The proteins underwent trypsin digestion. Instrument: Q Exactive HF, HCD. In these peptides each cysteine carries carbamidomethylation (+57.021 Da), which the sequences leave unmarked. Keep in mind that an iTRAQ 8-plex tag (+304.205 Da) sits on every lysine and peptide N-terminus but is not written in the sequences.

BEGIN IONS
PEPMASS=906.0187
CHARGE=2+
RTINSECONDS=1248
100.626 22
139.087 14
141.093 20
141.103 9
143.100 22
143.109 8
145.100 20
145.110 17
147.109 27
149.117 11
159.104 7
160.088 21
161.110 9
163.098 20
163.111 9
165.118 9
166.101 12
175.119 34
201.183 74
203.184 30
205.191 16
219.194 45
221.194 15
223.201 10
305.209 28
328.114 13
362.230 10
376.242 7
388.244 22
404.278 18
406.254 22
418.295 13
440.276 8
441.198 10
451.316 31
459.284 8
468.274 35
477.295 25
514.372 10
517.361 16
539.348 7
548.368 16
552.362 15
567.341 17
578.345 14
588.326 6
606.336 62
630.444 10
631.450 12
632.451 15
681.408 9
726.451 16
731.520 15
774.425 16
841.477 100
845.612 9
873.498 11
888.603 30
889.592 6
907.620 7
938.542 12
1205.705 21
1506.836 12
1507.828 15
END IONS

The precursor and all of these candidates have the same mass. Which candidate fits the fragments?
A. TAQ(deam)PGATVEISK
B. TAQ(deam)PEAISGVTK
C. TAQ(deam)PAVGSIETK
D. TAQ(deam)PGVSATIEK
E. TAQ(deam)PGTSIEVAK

TAQ(deam)PAVGSIETK, labeled C.

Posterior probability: 99%
Fragment ions: {"y1": 451.32, "y2": 552.36, "y3": 681.41, "y6": 938.54, "y9": 1205.71, "b1": 406.25, "b2": 477.30, "b3": 606.34, "b5": 774.43, "b6": 873.50, "b2-H2O": 459.28, "b3-H2O": 588.33, "a3": 578.35, "tag ion": 305.21}